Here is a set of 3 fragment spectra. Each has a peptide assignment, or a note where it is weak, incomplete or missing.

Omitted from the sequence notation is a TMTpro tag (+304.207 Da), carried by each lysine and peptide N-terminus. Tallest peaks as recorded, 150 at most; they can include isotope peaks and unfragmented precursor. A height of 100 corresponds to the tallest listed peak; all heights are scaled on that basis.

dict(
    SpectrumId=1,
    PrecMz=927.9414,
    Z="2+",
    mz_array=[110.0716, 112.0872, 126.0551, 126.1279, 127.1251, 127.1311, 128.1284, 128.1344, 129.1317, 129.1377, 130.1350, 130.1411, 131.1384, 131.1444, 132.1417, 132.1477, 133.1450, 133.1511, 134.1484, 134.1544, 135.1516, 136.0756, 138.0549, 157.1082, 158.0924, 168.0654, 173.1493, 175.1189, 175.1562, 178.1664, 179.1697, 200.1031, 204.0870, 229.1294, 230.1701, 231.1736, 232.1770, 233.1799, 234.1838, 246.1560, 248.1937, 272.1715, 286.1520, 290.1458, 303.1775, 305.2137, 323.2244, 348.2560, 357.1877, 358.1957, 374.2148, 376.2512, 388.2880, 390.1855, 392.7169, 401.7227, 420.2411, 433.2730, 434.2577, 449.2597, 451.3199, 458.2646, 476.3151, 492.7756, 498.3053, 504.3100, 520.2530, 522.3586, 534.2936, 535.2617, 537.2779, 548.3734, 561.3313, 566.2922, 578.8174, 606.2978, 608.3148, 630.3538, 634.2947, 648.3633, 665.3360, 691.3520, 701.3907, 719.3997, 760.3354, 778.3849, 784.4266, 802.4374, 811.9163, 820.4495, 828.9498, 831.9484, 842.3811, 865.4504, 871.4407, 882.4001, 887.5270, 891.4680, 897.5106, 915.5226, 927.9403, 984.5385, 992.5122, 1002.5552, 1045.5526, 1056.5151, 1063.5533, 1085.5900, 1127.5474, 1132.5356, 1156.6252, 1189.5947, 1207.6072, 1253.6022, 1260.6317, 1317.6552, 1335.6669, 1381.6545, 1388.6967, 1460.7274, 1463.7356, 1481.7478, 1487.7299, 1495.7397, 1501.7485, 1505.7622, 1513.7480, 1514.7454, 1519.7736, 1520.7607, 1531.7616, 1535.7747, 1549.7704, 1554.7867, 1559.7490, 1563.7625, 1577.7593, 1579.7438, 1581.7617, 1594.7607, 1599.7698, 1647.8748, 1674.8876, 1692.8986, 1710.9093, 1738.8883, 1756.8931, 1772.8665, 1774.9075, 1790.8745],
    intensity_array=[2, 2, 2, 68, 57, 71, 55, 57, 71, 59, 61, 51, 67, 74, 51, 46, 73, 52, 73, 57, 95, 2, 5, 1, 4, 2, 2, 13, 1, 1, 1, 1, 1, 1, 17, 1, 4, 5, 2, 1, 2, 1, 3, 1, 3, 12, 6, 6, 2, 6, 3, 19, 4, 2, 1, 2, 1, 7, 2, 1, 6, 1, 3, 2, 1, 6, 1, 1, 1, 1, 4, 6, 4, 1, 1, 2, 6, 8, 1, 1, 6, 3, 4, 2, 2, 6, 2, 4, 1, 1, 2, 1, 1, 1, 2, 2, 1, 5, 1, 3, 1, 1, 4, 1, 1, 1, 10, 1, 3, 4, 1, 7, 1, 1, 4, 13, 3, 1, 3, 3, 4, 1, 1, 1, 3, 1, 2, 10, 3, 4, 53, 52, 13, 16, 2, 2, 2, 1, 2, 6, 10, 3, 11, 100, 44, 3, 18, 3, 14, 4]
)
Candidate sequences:
  AGAGSATLS[+79.9663]M[+15.9949]AYAGAR: possible, 45%
  AGAGSAT[+79.9663]LSM[+15.9949]AYAGAR: unlikely, 35%
  AGAGS[+79.9663]ATLSM[+15.9949]AYAGAR: unlikely, 20%
Organism: Homo sapiens
Explained peaks (best match): tag reporter 135.15, tag reporter 131.14, tag reporter 134.15, tag reporter 133.15, tag reporter 127.13, tag reporter 129.13, tag reporter 126.13, tag reporter 131.14, tag reporter 130.14, tag reporter 129.14, tag reporter 134.15, tag reporter 127.13, tag reporter 128.13, tag reporter 128.13, tag reporter 133.15, tag reporter 132.14, tag reporter 130.14, tag reporter 132.15, b_1 376.25, y_1 175.12, cleaved tag 305.21, b_5-H2O 630.35, b_2 433.27, y_6 608.31, b_3 504.31, a_1 348.26, b_7-H2O 802.44, b_6-H2O 701.39, y_1-NH3 158.09, y_5 537.28, b_4 561.33, y_4 374.21, y_3 303.18, b_8-H2O 915.52, a_3 476.32, y_7-CH4SO 691.35, y_3-NH3 286.15, immonium R-NH3 112.09, y_4-NH3 357.19, immonium Y 136.08, b_6 719.40, y_15-H3PO4 1381.65, y_2-NH3 229.13, y_5-NH3 520.25, b_5 648.36, b_9-H3PO4 1002.56, b_7 820.45, parent^2 927.94, y_2 246.16, y_1-H2O 157.11, y_13-H3PO4 1253.60

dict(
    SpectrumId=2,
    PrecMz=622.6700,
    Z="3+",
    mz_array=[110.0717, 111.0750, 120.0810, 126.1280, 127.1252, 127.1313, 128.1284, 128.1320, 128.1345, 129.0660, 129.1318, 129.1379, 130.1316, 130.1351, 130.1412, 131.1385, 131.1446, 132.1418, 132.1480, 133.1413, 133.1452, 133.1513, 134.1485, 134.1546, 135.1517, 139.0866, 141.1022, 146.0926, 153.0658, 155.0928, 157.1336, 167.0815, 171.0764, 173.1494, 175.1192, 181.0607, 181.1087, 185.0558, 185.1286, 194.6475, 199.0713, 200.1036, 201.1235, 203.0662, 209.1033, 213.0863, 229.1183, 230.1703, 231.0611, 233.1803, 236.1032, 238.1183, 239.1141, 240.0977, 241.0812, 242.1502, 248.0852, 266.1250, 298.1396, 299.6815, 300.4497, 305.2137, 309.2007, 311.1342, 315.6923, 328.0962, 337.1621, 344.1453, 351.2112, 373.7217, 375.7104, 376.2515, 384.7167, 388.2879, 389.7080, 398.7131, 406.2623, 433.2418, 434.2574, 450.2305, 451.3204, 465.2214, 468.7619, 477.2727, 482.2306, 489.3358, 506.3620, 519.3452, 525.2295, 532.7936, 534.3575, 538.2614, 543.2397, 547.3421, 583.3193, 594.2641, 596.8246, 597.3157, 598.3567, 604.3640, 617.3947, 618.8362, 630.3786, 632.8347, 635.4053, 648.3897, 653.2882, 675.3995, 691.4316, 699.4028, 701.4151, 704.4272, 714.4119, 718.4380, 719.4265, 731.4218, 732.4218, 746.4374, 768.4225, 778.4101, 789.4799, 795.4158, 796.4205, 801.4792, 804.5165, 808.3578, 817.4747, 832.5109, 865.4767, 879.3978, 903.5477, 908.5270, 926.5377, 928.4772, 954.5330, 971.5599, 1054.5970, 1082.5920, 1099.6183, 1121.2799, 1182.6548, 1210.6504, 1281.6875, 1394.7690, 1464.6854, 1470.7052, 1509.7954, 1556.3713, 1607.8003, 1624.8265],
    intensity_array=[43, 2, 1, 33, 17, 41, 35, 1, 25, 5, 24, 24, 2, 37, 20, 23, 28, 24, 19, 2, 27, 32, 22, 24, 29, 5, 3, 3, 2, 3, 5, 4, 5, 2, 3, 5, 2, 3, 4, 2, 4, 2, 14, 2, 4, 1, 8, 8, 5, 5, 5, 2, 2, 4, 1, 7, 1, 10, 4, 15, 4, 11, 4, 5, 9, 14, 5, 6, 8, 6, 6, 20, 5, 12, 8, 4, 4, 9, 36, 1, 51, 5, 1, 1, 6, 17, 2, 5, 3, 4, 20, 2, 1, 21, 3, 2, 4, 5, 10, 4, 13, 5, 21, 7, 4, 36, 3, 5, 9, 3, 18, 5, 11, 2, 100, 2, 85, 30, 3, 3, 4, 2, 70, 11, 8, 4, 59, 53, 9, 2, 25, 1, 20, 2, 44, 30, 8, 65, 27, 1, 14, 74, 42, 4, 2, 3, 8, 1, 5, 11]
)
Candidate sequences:
  EITALAPS[+79.9663]TM[+15.9949]K: probable, 95%
Calculated monoisotopic mass: 1864.9866 Da; Bonds covered: 9 of 10; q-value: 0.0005
Explained peaks: b_4 719.43, b_5 832.51, y_1 451.32, tag reporter 127.13, tag reporter 130.14, b_1 434.26, b_3 648.39, tag reporter 128.13, tag reporter 126.13, tag reporter 133.15, tag reporter 135.15, tag reporter 131.14, tag reporter 133.15, tag reporter 128.13, b_6 903.55, tag reporter 129.14, tag reporter 134.15, tag reporter 129.13, tag reporter 132.14, tag reporter 131.14, tag reporter 134.15, b_2 547.34, b_3-H2O 630.38, y_2-CH4SO 534.36, tag reporter 130.14, tag reporter 132.15, b_4-H2O 701.42, tag reporter 127.13, y_2^2 299.68, cleaved tag 305.21, y_2 598.36, y_5-H3PO4^2 433.24, y_5-H3PO4 865.48, a_4 691.43, a_5 804.52, y_5^2 482.23, a_2 519.35, y_4-H3PO4^2 384.72, y_3-CH4SO 635.41, a_1 406.26, y_3 699.40, y_4-H3PO4 768.42, tag reporter 130.13, tag reporter 133.14, tag reporter 128.13, y_5-CH4SO^2 450.23, y_6-H3PO4^2 468.76

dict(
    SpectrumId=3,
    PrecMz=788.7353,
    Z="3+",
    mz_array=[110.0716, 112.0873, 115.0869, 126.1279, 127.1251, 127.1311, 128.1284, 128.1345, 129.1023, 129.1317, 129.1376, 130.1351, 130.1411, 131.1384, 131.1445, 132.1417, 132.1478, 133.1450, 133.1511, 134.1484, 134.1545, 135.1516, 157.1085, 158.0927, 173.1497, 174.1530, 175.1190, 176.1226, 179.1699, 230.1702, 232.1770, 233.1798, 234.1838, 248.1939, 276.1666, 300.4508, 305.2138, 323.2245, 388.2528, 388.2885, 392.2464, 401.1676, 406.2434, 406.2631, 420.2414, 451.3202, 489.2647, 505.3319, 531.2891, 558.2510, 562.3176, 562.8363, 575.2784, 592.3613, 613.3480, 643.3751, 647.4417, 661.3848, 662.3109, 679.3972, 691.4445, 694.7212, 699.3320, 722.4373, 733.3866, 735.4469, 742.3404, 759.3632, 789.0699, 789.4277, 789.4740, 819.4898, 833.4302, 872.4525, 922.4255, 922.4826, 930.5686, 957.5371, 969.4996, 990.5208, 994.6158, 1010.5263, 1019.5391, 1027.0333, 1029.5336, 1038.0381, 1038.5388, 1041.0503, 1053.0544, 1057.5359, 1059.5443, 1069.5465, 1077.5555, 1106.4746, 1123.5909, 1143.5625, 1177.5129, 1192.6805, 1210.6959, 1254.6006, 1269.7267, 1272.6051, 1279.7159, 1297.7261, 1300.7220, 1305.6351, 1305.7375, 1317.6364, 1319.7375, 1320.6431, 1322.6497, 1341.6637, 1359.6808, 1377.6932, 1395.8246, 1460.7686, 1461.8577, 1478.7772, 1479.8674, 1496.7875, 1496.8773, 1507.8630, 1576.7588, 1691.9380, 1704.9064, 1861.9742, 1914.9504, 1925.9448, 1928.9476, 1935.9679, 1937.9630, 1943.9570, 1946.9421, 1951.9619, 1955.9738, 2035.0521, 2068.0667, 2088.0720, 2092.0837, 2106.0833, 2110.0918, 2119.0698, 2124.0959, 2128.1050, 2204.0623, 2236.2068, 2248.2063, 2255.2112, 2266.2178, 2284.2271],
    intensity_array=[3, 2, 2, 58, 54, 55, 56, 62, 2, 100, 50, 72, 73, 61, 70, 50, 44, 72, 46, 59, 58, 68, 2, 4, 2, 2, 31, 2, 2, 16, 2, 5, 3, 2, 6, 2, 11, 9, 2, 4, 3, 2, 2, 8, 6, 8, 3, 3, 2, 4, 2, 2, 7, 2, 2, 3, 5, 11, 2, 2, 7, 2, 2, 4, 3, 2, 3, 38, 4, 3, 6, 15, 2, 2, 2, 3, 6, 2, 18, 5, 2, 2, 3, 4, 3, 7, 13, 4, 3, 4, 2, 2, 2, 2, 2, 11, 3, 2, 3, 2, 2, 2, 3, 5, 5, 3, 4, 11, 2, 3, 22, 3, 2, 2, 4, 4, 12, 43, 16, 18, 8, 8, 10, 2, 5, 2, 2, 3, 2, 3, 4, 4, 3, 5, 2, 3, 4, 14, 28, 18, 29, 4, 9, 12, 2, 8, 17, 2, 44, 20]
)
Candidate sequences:
  TS[+79.9663]SKESSPIPSPTSDR: possible, 60%
  TSS[+79.9663]KESSPIPSPTSDR: possible, 40%
Organism: Homo sapiens
Explained peaks (best match): tag reporter 129.13, tag reporter 130.14, tag reporter 133.15, tag reporter 130.14, tag reporter 131.14, tag reporter 135.15, tag reporter 128.13, tag reporter 131.14, tag reporter 134.15, tag reporter 134.15, tag reporter 126.13, tag reporter 128.13, tag reporter 127.13, tag reporter 127.13, tag reporter 129.14, tag reporter 132.14, tag reporter 133.15, tag reporter 132.15, y_7 759.36, y_1 175.12, y_9 969.50, b_14^2 isotope 1038.54, cleaved tag 305.21, y_11 1143.56, b_1 406.26, b_9-H3PO4 1507.86, y_5 575.28, b_14^2 1038.04, b_7-H3PO4 1297.73, y_13 1704.91, y_1-NH3 158.09, y_5-NH3 558.25, y_7-NH3 742.34, b_6-H3PO4 1210.70, y_1 isotope 176.12, immonium R-NH3 112.09, y_12 1272.61, b_3-H3PO4 562.32, b_7-H2O 1377.69, b_11-H3PO4 1691.94, y_8 872.45, y_1-H2O 157.11, ESSP internal 401.17, b_4-H3PO4 994.62, y_12-H2O 1254.60, y_6 662.31

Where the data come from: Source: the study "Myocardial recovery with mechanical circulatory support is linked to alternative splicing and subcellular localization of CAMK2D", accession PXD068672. Source species: Homo sapiens. The study looks for molecular signatures of myocardial recovery after left ventricular assist device (LVAD) support in heart failure. Paired pre- and post-LVAD left ventricular samples from responders and non-responders, plus non-failing control hearts, were profiled by TMTpro quantitative proteomics and phosphoproteomics. Digestion: trypsin. Instrument of acquisition: Q Exactive HF-X. These are deconvoluted peaks, so an ion of higher charge, the precursor included, can appear at its 1+ m/z.